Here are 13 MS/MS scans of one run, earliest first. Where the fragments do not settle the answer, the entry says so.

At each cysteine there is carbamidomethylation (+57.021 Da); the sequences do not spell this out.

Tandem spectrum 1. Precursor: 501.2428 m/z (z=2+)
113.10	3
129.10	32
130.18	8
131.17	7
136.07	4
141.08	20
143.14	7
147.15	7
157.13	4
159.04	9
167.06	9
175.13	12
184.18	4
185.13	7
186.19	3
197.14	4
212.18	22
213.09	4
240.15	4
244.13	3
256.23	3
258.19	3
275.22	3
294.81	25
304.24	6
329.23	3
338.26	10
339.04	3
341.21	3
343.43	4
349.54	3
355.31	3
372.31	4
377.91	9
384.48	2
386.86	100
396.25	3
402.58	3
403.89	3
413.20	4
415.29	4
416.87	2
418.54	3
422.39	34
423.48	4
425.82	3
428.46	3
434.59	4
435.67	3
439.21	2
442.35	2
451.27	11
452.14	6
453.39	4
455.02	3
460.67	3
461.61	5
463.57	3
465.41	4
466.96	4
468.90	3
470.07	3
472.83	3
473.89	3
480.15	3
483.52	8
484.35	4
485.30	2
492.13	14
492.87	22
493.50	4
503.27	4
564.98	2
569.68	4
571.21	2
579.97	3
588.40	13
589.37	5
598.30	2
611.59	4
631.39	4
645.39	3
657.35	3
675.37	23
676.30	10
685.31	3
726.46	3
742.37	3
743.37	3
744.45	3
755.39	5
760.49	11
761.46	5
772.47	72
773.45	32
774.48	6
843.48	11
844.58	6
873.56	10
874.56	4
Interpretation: GTAPSHFER
Estimated confidence: 0.99
Competing matches: nothing close
Modified residues: none
Molecular formula: C43H64N14O14
Calculated mass: 1000.4726 Da
Precursor mass error: -1.6 ppm
Fragment matches: 175.13 [y1], 304.24 [y2], 451.27 [y3], 588.40 [y4], 294.81 [y4²⁺], 675.37 [y5], 338.26 [y5²⁺], 772.47 [y6], 386.86 [y6²⁺], 843.48 [y7], 422.39 [y7²⁺], 159.04 [b2], 157.13 [y1-H2O], 657.35 [y5-H2O], 755.39 [y6-NH3], 377.91 [y6-H2O²⁺], 141.08 [b2-H2O], 212.18 [b3-H2O], 396.25 [b5-H2O], 492.13 [p-H2O²⁺], 589.37 [y4 13C], 676.30 [y5 13C], 773.45 [y6 13C], 844.58 [y7 13C]

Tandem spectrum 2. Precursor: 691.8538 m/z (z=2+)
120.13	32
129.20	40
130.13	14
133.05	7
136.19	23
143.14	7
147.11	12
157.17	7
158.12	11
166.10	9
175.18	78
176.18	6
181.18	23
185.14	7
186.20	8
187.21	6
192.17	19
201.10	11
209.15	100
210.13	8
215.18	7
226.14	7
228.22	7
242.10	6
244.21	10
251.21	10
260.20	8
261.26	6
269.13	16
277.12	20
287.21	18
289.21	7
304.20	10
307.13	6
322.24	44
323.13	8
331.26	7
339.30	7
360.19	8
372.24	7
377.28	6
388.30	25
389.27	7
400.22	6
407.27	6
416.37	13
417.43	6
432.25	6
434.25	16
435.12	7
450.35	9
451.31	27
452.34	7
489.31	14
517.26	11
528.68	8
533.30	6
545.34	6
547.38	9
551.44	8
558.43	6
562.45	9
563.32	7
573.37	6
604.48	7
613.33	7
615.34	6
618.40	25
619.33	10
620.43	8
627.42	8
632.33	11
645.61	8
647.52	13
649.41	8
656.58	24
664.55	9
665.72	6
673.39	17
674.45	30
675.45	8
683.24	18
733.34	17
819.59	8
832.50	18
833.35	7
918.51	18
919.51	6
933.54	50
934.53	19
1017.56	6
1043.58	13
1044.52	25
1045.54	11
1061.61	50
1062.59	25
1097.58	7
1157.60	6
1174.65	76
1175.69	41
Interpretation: AHLQTVDESLGGR
Estimated confidence: 0.99
Competing matches: nothing close
Modified residues: none
Molecular formula: C57H95N19O21
Calculated mass: 1381.6950 Da
Precursor mass error: -1.4 ppm
Fragment matches: 175.18 [y1], 289.21 [y3], 489.31 [y5], 618.40 [y6], 733.34 [y7], 832.50 [y8], 933.54 [y9], 1061.61 [y10], 1174.65 [y11], 656.58 [y12²⁺], 209.15 [b2], 322.24 [b3], 450.35 [b4], 551.44 [b5], 157.17 [y1-H2O], 158.12 [y1-NH3], 215.18 [y2-NH3], 1043.58 [y10-H2O], 1044.52 [y10-NH3], 1157.60 [y11-NH3], 304.20 [b3-H2O], 432.25 [b4-H2O], 533.30 [b5-H2O], 632.33 [b6-H2O], 181.18 [a2], 619.33 [y6 13C], 833.35 [y8 13C], 934.53 [y9 13C], 1045.54 [y10-NH3 13C], 1062.59 [y10 13C], 1175.69 [y11 13C]

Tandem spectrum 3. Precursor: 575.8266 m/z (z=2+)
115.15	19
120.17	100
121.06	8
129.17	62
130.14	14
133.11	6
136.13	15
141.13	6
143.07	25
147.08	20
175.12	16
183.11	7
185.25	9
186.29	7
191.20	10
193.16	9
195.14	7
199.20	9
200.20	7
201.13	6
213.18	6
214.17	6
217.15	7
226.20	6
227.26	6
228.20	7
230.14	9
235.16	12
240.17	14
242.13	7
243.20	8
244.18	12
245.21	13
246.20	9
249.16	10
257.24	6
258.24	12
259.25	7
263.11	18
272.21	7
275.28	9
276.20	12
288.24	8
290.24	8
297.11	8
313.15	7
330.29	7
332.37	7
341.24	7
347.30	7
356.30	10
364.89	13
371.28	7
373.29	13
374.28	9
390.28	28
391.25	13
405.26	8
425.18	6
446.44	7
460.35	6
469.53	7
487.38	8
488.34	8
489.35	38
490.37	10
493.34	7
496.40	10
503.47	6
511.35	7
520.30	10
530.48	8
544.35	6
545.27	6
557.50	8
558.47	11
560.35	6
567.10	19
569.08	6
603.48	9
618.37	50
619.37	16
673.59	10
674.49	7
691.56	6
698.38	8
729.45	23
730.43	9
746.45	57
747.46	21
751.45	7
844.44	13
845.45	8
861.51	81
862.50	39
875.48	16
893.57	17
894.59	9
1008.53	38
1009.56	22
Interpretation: EKGYLNVTVK
Estimated confidence: 0.90
Competing matches: nothing close
Modified residues: none
Molecular formula: C52H87N13O16
Calculated mass: 1149.6394 Da
Precursor mass error: -0.6 ppm
Fragment matches: 147.08 [y1], 347.30 [y3], 446.44 [y4], 560.35 [y5], 673.59 [y6], 893.57 [y8], 511.35 [y9²⁺], 258.24 [b2], 129.17 [y1-H2O], 228.20 [y2-H2O], 330.29 [y3-NH3], 875.48 [y8-H2O], 240.17 [b2-H2O], 297.11 [b3-H2O], 460.35 [b4-H2O], 230.14 [a2], 567.10 [p-H2O²⁺], 136.13 [immonium Y], 894.59 [y8 13C]

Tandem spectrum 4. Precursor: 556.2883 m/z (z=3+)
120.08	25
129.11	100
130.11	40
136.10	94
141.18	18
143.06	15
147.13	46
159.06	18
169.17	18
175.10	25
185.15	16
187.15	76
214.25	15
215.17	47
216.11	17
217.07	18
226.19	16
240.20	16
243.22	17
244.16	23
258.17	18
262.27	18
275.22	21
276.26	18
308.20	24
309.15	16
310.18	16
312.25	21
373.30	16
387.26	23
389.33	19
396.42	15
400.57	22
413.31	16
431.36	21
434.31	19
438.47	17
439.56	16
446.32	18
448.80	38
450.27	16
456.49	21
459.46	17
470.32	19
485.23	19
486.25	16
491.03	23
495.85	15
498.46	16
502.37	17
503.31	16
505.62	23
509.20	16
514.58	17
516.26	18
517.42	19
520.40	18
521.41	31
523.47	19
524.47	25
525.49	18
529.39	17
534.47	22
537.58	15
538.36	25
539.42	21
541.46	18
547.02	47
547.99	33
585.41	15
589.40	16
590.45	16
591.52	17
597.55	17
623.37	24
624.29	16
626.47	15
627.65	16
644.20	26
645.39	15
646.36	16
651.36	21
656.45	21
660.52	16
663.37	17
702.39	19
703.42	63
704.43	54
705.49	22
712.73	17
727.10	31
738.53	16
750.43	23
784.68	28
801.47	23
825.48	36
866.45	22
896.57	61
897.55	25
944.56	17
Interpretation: VDKLETDYGELEKK
Estimated confidence: 0.99
Competing matches: nothing close
Modified residues: none
Molecular formula: C73H119N17O27
Calculated mass: 1665.8461 Da
Precursor mass error: -1.8 ppm
Fragment matches: 147.13 [y1], 275.22 [y2], 517.42 [y4], 646.36 [y5], 703.42 [y6], 866.45 [y7], 727.10 [y12²⁺], 784.68 [y13²⁺], 215.17 [b2], 585.41 [b5], 801.47 [b7], 129.11 [y1-H2O], 187.15 [a2], 136.10 [immonium Y]

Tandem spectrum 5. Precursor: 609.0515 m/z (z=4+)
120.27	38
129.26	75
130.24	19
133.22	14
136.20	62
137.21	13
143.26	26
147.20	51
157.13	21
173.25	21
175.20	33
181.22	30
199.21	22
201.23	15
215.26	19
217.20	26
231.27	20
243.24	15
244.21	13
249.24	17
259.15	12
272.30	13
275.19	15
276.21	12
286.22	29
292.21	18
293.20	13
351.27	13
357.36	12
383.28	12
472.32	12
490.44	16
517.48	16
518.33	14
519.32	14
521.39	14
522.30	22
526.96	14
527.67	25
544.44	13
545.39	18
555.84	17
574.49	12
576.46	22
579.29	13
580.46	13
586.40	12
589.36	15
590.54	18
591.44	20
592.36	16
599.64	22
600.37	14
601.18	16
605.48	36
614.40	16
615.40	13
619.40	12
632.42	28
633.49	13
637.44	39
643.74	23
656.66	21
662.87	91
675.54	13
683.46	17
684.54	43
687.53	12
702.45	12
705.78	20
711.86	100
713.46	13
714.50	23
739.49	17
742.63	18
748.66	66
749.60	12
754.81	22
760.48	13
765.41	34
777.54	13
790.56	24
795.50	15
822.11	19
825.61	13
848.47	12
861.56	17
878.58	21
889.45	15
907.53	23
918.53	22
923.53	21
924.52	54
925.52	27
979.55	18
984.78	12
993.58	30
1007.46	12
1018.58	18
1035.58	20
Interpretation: KIPDCVAATLNKDGSACSGNQVK
Estimated confidence: 0.80
Competing matches: nothing close
Fragment matches: 147.20 [y1], 545.39 [y5], 632.42 [y6], 1007.46 [y10], 739.49 [y14²⁺], 825.61 [y16²⁺], 713.46 [b6], 656.66 [b12²⁺], 742.63 [b14²⁺], 614.40 [b5 or y6-H2O], 633.49 [y6 13C]

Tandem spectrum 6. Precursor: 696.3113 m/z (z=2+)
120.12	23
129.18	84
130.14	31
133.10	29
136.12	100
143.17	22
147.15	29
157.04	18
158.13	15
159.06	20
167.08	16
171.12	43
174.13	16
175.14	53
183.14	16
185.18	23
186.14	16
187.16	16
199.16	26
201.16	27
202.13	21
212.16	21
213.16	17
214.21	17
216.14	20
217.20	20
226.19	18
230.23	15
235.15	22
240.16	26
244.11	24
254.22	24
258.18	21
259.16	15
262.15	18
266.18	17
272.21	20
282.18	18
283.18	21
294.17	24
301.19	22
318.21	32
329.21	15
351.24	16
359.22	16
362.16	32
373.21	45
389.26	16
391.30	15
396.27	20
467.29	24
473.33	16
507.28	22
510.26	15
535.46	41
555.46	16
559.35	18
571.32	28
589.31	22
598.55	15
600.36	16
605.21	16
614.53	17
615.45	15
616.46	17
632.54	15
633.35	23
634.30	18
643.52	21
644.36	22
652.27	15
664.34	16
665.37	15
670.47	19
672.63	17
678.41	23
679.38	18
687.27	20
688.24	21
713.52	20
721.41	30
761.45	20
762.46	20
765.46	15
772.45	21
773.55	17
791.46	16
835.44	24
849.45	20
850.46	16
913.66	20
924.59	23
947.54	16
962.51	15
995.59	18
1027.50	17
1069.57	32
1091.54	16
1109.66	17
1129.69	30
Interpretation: NSVEEYVYNM[Oxidation]K
Estimated confidence: 0.90
Competing matches: nothing close
Modified residues: oxidation on M10
Molecular formula: C60H90N14O22S
Calculated mass: 1390.6075 Da
Precursor mass error: +0.4 ppm
Fragment matches: 147.15 [y1], 294.17 [y2], 571.32 [y4], 670.47 [y5], 962.51 [y7], 1091.54 [y8], 301.19 [b3], 559.35 [b5], 129.18 [y1-H2O], 185.18 [b2-NH3], 283.18 [b3-H2O], 174.13 [a2], 687.27 [p-H2O²⁺], 136.12 [immonium Y]

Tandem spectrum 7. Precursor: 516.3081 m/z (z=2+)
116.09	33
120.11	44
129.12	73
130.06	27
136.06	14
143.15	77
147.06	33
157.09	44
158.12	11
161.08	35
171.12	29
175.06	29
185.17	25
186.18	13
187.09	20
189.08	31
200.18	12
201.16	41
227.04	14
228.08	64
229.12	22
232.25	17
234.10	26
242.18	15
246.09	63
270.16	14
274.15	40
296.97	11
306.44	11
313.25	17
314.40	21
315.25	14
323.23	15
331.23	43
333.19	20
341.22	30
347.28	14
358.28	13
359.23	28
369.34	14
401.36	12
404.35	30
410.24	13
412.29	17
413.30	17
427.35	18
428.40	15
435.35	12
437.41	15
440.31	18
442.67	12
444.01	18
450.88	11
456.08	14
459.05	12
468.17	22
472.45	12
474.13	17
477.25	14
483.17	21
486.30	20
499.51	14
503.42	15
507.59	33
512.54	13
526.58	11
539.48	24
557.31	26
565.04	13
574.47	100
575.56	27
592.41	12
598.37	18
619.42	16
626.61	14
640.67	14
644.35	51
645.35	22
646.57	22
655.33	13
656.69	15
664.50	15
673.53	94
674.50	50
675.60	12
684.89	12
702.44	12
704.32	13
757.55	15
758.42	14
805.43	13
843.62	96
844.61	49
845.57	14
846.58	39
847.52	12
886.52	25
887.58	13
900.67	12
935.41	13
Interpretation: STGLVGLAVSK
Estimated confidence: 0.99
Competing matches: nothing close
Modified residues: none
Molecular formula: C45H82N12O15
Calculated mass: 1030.6023 Da
Precursor mass error: -0.6 ppm
Fragment matches: 147.06 [y1], 404.35 [y4], 574.47 [y6], 673.53 [y7], 843.62 [y9], 189.08 [b2], 246.09 [b3], 359.23 [b4], 129.12 [y1-H2O], 171.12 [b2-H2O], 228.08 [b3-H2O], 341.22 [b4-H2O], 440.31 [b5-H2O], 161.08 [a2], 331.23 [a4], 507.59 [p-H2O²⁺], 575.56 [y6 13C], 674.50 [y7 13C], 844.61 [y9 13C]

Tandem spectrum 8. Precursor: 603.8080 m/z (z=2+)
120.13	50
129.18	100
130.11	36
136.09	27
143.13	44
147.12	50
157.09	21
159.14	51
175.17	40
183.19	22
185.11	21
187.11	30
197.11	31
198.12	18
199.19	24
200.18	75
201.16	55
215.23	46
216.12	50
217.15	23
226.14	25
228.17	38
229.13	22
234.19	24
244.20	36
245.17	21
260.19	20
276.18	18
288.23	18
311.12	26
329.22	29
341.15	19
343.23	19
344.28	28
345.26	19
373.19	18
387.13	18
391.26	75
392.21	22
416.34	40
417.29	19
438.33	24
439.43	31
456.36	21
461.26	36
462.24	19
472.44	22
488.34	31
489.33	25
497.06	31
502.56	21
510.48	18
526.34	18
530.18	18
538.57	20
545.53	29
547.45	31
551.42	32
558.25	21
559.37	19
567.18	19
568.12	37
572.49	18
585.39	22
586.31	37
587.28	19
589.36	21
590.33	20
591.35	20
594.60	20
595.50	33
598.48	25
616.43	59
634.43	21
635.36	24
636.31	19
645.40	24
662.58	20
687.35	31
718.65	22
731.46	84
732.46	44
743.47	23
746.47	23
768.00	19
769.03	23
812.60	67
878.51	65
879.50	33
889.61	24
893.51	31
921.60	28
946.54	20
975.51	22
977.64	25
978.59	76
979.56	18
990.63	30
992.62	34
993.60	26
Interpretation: [Acetyl]-ATNFDAELRK
Estimated confidence: 0.98
Competing matches: nothing close
Modified residues: acetylation on the N-terminus
Molecular formula: C52H83N15O18
Calculated mass: 1205.6041 Da
Precursor mass error: -2.2 ppm
Fragment matches: 147.12 [y1], 416.34 [y3], 545.53 [y4], 616.43 [y5], 731.46 [y6], 878.51 [y7], 992.62 [y8], 497.06 [y8²⁺], 547.45 [y9²⁺], 215.23 [b2], 329.22 [b3], 591.35 [b5], 129.18 [y1-H2O], 975.51 [y8-NH3], 197.11 [b2-H2O], 311.12 [b3-H2O], 187.11 [a2], 120.13 [immonium F], 732.46 [y6 13C], 879.50 [y7 13C], 993.60 [y8 13C]

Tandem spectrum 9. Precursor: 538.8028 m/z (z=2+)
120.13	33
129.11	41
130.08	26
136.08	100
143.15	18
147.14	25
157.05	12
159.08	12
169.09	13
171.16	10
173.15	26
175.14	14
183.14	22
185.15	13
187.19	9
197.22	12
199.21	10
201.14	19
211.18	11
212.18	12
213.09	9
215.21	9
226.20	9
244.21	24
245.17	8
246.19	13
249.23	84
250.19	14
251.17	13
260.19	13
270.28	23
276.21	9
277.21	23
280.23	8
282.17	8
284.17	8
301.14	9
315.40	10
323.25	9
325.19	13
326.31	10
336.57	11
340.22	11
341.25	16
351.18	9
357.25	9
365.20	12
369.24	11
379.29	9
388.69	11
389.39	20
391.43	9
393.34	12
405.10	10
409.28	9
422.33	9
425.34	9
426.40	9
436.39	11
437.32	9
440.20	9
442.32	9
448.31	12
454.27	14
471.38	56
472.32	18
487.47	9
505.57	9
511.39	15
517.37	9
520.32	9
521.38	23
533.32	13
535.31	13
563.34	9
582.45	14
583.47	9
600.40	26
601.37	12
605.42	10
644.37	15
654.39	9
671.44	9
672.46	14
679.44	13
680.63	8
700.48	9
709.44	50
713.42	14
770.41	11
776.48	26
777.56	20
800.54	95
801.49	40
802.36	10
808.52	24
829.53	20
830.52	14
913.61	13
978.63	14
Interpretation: YLSIEPNLK
Estimated confidence: 0.98
Competing matches: nothing close
Modified residues: none
Molecular formula: C50H81N11O15
Calculated mass: 1075.5914 Da
Precursor mass error: -0.3 ppm
Fragment matches: 147.14 [y1], 260.19 [y2], 471.38 [y4], 600.40 [y5], 713.42 [y6], 800.54 [y7], 913.61 [y8], 277.21 [b2], 129.11 [y1-H2O], 249.23 [a2], 357.25 [y3-NH3 or y6²⁺], 472.32 [y4 13C], 601.37 [y5 13C], 801.49 [y7 13C]

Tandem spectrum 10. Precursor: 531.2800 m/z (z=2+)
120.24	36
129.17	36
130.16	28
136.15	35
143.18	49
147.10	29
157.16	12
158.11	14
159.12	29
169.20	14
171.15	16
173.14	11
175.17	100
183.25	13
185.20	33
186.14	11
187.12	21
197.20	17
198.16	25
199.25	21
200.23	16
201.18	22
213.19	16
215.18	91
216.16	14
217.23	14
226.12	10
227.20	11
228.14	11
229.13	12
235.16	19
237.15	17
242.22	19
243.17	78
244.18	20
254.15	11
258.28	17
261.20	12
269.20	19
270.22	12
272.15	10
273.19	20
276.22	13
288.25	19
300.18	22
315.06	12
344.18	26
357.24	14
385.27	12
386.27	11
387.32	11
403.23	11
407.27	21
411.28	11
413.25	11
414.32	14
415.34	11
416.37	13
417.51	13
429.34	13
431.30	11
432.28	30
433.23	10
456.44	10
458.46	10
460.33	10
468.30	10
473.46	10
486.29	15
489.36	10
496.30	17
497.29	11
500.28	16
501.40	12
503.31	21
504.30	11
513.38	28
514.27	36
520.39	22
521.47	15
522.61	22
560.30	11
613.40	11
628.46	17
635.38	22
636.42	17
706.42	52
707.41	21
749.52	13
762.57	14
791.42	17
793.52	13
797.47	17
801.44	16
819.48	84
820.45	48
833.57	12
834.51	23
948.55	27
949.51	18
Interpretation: LEIADLMEK
Estimated confidence: 0.99
Competing matches: nothing close
Modified residues: none
Molecular formula: C46H80N10O16S
Calculated mass: 1060.5474 Da
Precursor mass error: -1.9 ppm
Fragment matches: 147.10 [y1], 276.22 [y2], 407.27 [y3], 520.39 [y4], 635.38 [y5], 706.42 [y6], 819.48 [y7], 948.55 [y8], 243.17 [b2], 129.17 [y1-H2O], 503.31 [y4-NH3], 801.44 [y7-H2O], 215.18 [a2], 522.61 [p-H2O²⁺], 707.41 [y6 13C], 820.45 [y7 13C], 949.51 [y8 13C]

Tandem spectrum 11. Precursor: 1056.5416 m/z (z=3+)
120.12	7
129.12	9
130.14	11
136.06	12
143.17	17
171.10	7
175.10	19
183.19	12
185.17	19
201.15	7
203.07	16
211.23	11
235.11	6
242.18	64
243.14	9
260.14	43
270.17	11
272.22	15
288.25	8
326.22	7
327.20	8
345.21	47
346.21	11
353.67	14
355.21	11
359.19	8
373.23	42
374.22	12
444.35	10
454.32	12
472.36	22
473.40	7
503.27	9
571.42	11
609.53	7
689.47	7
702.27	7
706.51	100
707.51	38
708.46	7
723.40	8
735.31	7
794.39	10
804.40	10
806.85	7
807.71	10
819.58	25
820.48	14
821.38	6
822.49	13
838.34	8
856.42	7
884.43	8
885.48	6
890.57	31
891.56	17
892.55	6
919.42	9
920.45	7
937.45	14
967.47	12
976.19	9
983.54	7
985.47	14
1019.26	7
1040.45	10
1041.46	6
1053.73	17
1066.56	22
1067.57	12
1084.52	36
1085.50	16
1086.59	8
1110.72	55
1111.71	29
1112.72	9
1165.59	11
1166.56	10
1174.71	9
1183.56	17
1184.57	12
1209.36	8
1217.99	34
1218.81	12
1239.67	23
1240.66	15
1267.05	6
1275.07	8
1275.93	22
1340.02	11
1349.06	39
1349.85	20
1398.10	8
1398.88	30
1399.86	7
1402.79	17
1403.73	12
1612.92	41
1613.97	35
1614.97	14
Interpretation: unknown

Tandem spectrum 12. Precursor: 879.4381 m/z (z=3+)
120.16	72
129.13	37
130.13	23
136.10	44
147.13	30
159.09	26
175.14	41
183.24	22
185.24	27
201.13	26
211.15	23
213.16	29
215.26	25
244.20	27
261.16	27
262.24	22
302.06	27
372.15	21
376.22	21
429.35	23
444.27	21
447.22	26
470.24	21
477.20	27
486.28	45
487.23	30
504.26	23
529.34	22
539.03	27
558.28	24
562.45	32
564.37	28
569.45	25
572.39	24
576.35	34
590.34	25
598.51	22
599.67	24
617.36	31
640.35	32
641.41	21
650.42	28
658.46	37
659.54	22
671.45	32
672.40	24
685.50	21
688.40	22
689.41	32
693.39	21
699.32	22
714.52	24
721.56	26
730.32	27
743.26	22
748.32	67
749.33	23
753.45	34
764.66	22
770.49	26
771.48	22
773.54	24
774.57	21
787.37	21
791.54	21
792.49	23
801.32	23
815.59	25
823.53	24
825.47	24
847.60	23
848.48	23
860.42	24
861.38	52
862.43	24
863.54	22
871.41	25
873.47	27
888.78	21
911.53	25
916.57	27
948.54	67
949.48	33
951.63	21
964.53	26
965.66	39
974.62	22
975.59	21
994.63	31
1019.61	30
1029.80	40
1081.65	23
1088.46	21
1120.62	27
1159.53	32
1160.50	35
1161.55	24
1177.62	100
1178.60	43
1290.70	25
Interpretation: LTDFLVPLCDATIGTASLMNNVDR
Estimated confidence: 0.99
Competing matches: nothing close
Modified residues: only the fixed ones
Molecular formula: C113H186N30O38S2
Calculated mass: 2635.2986 Da
Precursor mass error: -2.3 ppm
Fragment matches: 175.14 [y1], 617.36 [y5], 748.32 [y6], 861.38 [y7], 948.54 [y8], 1019.61 [y9], 1120.62 [y10], 1177.62 [y11], 1290.70 [y12], 974.62 [y18²⁺], 477.20 [b4], 590.34 [b5], 689.41 [b6], 486.28 [y4-NH3], 721.56 [b13-H2O²⁺], 730.32 [y6-H2O or b13²⁺], 873.47 [p-H2O³⁺], 120.16 [immonium F], 749.33 [y6 13C], 862.43 [y7 13C], 949.48 [y8 13C], 1178.60 [y11 13C]

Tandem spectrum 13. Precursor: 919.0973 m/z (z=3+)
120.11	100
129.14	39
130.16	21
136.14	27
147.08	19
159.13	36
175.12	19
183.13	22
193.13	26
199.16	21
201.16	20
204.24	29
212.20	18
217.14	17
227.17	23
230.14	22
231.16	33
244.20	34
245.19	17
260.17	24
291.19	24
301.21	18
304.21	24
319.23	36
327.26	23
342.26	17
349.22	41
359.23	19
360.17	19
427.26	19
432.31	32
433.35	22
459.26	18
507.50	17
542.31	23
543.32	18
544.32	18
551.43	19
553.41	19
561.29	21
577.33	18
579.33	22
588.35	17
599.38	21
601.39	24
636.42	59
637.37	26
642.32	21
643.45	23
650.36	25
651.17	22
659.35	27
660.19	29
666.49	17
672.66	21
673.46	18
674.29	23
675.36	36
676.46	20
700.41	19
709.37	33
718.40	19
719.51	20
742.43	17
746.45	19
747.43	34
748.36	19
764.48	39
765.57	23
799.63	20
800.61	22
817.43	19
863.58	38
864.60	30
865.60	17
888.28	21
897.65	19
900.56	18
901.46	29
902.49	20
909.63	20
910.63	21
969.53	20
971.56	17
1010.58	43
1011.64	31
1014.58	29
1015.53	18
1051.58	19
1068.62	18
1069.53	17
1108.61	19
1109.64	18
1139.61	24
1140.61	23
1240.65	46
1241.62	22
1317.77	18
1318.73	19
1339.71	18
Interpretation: unknown

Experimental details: Sample from Exaiptasia diaphana. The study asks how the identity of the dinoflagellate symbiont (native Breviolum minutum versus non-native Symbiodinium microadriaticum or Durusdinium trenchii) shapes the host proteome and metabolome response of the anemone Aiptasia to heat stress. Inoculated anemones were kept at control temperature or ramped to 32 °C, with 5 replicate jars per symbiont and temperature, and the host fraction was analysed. Host fraction separated from symbionts by centrifugation, freeze-dried; proteins from metabolite-extraction pellet by filter-aided prep (SDC, reduction, alkylation, trypsin), C18 desalting; nanoLC C18 gradient, Orbitrap Fusion Lumos DDA top-20 HCD, ion-trap MS2. Recorded for this sample: material: host tissue fraction (symbionts removed). Peptides were produced with trypsin as the protease. Fragmentation: HCD; instrument: Orbitrap Fusion Lumos. The fragment scans are low resolution (about ±0.5 m/z).